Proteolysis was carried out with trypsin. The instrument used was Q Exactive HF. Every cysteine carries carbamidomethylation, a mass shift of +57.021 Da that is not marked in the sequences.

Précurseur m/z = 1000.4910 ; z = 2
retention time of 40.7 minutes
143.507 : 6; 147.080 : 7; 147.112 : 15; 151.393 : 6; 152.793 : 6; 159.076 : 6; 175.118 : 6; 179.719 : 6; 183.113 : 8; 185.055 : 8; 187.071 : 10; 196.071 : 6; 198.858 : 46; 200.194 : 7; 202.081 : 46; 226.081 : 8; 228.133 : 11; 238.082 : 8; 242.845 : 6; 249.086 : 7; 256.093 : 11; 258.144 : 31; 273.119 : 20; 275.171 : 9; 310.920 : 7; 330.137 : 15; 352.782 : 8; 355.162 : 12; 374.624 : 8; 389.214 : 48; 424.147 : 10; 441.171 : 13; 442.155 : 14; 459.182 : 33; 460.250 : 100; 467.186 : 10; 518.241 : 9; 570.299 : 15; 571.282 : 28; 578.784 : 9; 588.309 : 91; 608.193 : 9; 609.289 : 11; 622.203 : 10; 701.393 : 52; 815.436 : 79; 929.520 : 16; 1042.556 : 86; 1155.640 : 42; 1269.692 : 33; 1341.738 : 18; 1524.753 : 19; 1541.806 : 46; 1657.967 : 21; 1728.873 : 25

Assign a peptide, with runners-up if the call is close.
{"NSAGESNANINLNLQANQK": 0.99}

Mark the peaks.
  147.112 y1+
  159.076 internal SA
  185.055 b2-NH3+
  187.071 internal GE
  202.081 b2+
  228.133 internal NI
  256.093 b3-NH3+
  258.144 y2-NH3+
  273.119 b3+
  275.171 y2+
  330.137 b4+
  389.214 y3+
  441.171 b5-H2O+
  442.155 b5-NH3+
  459.182 b5+
  460.250 y4+
  571.282 y5-NH3+
  588.309 y5+
  701.393 y6+
  815.436 y7+
  1042.556 y9+
  1155.640 y10+
  1269.692 y11+
  1541.806 y14+

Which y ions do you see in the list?
y1, y2, y3, y4, y5, y6, y7, y9, y10, y11 and y14.